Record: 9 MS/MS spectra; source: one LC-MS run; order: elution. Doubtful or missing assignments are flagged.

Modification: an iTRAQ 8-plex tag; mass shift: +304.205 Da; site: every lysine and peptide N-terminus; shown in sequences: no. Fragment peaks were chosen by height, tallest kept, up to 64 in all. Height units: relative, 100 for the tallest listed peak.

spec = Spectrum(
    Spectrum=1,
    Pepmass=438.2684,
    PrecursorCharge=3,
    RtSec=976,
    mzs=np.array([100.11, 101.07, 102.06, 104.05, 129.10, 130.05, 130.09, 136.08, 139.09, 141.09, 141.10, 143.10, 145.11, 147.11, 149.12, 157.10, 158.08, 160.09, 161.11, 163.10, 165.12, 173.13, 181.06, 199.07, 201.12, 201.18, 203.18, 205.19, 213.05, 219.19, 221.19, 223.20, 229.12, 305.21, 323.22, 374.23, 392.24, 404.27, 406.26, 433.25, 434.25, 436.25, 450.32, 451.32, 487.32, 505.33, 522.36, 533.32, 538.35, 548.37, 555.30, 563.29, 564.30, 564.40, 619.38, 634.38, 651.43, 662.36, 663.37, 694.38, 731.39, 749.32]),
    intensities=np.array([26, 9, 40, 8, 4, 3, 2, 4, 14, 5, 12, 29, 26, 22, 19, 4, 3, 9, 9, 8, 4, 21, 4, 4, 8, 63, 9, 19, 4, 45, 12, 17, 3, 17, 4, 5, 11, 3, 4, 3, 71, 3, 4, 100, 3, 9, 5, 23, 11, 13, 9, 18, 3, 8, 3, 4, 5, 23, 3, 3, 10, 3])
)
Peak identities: no assignments
Best match: unknown

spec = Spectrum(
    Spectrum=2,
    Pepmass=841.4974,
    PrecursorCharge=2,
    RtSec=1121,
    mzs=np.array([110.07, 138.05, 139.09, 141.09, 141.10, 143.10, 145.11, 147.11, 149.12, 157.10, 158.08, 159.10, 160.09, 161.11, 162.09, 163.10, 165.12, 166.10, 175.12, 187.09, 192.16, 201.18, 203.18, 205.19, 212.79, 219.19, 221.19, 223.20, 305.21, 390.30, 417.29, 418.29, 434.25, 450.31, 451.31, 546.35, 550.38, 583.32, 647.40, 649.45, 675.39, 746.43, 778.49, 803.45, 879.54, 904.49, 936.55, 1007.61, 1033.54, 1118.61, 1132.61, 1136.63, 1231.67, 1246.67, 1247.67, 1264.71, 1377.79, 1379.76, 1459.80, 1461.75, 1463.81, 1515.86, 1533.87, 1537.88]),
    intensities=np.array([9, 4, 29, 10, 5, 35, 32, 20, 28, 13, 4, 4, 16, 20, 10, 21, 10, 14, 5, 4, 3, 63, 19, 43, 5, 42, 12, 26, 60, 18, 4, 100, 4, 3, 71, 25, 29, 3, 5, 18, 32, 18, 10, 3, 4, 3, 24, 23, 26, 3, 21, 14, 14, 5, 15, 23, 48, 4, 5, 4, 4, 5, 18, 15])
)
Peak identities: {"cleaved tag": 305.21, "a1": 390.30, "b1": 418.29, "y1": 451.31, "b2": 546.35, "a3": 647.40, "b3": 675.39, "y6": 1007.61, "b7": 1118.61, "y7": 1136.63, "b8": 1231.67, "y8-H2O": 1246.67, "y8-NH3": 1247.67, "y8": 1264.71}
Best match: LQETIDNLK - 55%

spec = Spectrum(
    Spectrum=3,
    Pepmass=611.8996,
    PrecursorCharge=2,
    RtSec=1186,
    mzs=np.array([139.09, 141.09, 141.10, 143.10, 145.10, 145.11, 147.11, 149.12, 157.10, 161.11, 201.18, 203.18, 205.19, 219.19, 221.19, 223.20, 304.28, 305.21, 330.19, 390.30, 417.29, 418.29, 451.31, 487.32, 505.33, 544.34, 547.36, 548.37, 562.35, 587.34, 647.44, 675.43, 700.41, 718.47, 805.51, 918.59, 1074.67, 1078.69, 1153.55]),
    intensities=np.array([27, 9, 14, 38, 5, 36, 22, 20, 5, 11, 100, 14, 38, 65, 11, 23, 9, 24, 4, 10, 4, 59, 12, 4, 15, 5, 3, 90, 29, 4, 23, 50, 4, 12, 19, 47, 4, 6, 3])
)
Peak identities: no assignments
Best match: unidentified

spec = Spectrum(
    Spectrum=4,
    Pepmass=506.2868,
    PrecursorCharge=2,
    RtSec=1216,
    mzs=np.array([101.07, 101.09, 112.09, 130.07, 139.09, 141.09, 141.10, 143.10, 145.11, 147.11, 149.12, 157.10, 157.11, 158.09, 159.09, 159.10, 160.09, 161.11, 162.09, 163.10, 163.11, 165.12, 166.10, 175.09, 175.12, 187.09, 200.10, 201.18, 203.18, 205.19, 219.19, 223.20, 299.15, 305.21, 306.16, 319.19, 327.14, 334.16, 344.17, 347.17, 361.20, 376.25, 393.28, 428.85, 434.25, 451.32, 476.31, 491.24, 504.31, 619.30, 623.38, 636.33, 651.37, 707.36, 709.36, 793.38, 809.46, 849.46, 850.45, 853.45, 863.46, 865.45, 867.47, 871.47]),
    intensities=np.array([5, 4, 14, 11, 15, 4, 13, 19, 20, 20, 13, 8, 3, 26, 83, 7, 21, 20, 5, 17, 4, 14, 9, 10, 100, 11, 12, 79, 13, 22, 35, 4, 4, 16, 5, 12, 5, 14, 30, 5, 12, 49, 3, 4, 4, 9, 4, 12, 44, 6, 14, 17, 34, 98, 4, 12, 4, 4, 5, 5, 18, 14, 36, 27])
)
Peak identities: no assignments
Best match: no confident match

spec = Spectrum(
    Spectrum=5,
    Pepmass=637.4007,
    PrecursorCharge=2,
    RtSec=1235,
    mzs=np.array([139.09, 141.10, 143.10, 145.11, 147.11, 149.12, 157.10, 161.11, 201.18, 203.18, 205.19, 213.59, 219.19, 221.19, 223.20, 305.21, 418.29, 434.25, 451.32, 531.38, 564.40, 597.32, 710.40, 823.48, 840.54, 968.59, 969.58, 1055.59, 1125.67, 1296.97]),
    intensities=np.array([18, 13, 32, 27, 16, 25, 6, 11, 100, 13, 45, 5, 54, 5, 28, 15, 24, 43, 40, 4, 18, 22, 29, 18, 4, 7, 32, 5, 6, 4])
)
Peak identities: no assignments
Best match: none found

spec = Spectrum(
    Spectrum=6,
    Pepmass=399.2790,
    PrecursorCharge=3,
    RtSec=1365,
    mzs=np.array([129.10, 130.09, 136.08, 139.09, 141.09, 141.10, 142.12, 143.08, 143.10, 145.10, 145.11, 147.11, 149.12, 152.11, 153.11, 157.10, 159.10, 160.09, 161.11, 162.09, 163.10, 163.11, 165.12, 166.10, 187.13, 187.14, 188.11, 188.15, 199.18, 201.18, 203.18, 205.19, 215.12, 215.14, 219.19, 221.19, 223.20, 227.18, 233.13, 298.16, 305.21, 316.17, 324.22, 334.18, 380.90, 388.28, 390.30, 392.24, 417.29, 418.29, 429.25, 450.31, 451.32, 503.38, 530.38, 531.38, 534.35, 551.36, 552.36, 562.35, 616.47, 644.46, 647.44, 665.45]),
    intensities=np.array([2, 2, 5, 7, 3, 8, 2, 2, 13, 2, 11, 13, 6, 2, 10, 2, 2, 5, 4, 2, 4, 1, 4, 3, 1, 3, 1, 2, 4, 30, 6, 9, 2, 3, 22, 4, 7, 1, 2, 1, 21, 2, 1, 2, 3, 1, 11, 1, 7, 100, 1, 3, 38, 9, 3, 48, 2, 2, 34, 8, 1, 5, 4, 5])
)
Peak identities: no assignments
Best match: none found

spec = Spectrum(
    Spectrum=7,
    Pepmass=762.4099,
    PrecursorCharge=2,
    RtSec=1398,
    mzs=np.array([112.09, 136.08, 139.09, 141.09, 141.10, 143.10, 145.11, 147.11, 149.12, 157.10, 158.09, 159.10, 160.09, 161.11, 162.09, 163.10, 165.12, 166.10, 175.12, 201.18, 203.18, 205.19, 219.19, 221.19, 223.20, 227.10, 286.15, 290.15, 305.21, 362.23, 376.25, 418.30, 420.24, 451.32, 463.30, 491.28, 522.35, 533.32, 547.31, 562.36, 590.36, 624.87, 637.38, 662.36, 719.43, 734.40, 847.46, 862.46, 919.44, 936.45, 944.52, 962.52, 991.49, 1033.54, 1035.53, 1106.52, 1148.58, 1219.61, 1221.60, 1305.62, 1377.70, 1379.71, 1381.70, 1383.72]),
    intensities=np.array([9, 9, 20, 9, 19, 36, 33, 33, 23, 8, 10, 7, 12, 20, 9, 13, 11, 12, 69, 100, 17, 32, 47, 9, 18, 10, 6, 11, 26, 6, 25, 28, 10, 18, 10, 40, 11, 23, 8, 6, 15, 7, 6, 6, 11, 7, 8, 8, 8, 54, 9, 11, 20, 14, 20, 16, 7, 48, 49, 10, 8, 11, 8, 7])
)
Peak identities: {"R-NH3 immonium": 112.09, "y1-NH3": 158.09, "y1": 175.12, "y2-NH3": 286.15, "b1": 418.30, "b2": 533.32, "b3": 662.36, "y6": 734.40, "b5": 847.46, "y7": 862.46, "y8": 991.49, "y9": 1106.52}
Best match: LDEQGLNFQR - 90%
Taxon: Acanthochromis polyacanthus

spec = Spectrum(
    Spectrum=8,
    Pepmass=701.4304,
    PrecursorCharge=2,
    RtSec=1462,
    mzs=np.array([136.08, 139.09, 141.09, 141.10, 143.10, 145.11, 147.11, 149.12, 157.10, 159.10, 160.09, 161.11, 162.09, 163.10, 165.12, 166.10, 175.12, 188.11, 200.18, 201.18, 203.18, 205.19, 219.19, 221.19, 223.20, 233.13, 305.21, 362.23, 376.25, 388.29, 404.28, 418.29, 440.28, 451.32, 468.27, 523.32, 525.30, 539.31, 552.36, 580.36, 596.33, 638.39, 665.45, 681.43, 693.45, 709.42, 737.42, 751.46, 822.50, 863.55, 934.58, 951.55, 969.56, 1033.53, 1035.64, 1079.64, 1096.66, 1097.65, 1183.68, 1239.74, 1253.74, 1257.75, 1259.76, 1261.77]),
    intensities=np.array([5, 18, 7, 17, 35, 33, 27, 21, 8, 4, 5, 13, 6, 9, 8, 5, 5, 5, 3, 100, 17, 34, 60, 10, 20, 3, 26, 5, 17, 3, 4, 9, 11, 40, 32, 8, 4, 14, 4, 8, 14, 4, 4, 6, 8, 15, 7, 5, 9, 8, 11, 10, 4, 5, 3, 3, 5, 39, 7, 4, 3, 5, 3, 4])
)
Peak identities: {"Y immonium": 136.08, "cleaved tag": 305.21, "a1": 440.28, "y1": 451.32, "b1": 468.27, "b2": 539.31, "y2": 580.36, "b3": 596.33, "a4": 681.43, "y3": 693.45, "b4": 709.42, "b5": 822.50, "y5": 863.55, "y6": 934.58, "b6": 951.55}
Best match: YAGLLEK - 75%

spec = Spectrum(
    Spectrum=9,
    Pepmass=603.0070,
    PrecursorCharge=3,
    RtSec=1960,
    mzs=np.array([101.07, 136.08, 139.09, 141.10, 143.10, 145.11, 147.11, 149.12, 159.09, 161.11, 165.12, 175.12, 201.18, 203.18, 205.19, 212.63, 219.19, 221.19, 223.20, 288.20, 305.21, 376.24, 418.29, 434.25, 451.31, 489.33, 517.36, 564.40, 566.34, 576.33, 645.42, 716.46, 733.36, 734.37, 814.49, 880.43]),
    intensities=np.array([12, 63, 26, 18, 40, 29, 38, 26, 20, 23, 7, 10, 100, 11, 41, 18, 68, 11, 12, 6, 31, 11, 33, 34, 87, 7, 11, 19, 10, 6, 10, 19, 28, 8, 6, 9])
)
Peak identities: {"Y immonium": 136.08, "cleaved tag": 305.21, "b1": 434.25, "y1": 451.31, "y2": 564.40, "b4": 733.36, "y4": 814.49, "b5": 880.43}
Best match: EPSDFISYLK - 90%
Taxon: Acanthochromis polyacanthus

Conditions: The origin of the sample is Acanthochromis polyacanthus. Digest: trypsin. MS used: Q Exactive HF.